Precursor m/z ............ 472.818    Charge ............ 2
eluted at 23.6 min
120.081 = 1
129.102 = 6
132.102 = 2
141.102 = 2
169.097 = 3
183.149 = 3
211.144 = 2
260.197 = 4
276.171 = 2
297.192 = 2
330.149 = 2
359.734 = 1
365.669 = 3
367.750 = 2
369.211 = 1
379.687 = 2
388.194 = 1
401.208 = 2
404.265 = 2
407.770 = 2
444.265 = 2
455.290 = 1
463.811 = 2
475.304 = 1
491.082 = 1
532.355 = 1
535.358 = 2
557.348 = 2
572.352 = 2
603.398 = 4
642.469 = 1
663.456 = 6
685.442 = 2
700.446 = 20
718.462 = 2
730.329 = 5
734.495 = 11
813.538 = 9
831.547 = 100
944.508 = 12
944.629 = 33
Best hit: LPAKFKKL
Estimated probability: 99%
Protein match: Vacuolar protein sorting-associated protein 29 (VPS29, Q9UBQ0)
Residues: 18-25
Organism: Homo sapiens
Neutral mass: 943.621 Da
Ion assignments: F immonium = 120.081, y_1 = 132.102, int(PA-CO) = 141.102, int(PA) = 169.097, a_2 = 183.149, b_2 = 211.144, y_2 = 260.197, int(KF) = 276.171, int(PAK) = 297.192, y_6++ = 367.750, int(KFK) = 404.265, int(PAKF) = 444.265, precursor-H2O++ = 463.811, int(AKFK) = 475.304, y_4 = 535.358, b_5 = 557.348, int(PAKFK) = 572.352, y_5 = 663.456, b_6 = 685.442, y_6 = 734.495, b_7 = 813.538, y_7 = 831.547, precursor = 944.629

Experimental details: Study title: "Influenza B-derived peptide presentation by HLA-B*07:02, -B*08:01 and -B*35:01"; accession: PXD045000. Sample source (organism): Homo sapiens. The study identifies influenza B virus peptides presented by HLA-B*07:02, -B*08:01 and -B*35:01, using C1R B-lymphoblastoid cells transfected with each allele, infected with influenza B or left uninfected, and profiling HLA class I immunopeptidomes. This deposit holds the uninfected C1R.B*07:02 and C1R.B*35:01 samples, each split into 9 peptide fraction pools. Experimental condition: strain: C1R.B*07:02; material: B-lymphoblastoid cells; genotype: transfected with HLA-B*07:02; treatment: uninfected; extract: HLA class I peptides immunopurified with W6/32 antibody; fraction: pool 4. Take into account that no protease digestion was applied to these peptides. The mass spectrometer used for acquisition was Q Exactive.